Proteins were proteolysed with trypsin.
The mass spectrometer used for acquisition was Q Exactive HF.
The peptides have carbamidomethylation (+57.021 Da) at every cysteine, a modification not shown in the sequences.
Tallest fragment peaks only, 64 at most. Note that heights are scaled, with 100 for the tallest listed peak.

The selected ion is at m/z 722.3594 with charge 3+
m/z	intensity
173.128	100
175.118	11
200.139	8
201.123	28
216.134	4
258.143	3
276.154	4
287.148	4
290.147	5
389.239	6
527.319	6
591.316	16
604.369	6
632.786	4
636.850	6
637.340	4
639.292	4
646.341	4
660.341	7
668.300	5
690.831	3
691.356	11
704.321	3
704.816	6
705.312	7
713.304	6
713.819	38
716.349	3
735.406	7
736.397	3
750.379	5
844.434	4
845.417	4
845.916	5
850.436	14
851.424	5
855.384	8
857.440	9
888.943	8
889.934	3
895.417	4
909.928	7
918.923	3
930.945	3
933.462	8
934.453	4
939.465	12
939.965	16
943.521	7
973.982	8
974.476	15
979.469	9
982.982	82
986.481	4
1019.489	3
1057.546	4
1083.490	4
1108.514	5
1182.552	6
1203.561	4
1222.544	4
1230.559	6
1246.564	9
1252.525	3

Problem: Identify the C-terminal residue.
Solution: Lysine, written K.

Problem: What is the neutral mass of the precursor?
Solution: 2164.056 Da, found by subtracting 1.00728 from the m/z and multiplying the difference by 3.

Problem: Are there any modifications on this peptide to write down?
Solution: No, nothing to report.

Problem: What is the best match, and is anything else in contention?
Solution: SLSTTRPTVNEEDMSKLEK (90%)

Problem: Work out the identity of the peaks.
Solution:
276.154 → y2
389.239 → y3
604.369 → y5
735.406 → y6
850.436 → y7
979.469 → y8
1108.514 → y9
1222.544 → y10
939.465 → y16^2
982.982 → y17^2
201.123 → b2
646.341 → b6
943.521 → b9
1057.546 → b10
258.143 → y2-H2O
930.945 → y16-NH3^2
973.982 → y17-H2O^2
974.476 → y17-NH3^2
173.128 → a2
716.349 → p-H2O^3
216.134 → internal-SK
939.965 → y16^2+i

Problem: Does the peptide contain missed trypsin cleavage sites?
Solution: 1 missed: after K16.

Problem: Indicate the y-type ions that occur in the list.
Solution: y2, y3, y5, y6, y7, y8, y9, y10, y16 and y17.

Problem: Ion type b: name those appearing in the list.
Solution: b2, b6, b9 and b10.